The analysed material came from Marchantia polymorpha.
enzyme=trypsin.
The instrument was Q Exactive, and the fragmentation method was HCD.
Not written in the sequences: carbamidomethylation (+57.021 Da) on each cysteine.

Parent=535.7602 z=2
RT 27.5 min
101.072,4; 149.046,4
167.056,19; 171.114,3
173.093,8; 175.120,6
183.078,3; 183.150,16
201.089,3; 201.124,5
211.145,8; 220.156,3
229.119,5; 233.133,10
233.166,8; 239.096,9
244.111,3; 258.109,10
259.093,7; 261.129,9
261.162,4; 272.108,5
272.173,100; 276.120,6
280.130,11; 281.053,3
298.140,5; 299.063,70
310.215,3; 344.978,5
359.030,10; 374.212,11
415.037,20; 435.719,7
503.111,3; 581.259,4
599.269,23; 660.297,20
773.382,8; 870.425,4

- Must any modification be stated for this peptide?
  None to report.

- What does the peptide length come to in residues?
  Peptide length = 10 residues.

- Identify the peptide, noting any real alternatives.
  EAPLGSEDPR - confident, 99%

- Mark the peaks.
  272.173 y2, 599.269 PLGSED internal, 660.297 y6, 280.130 b3-H2O, 173.093 a2, 773.382 y7, 435.719 y8++, 175.120 y1, 298.140 b3, 870.425 y8, 183.078 b2-H2O, 201.089 b2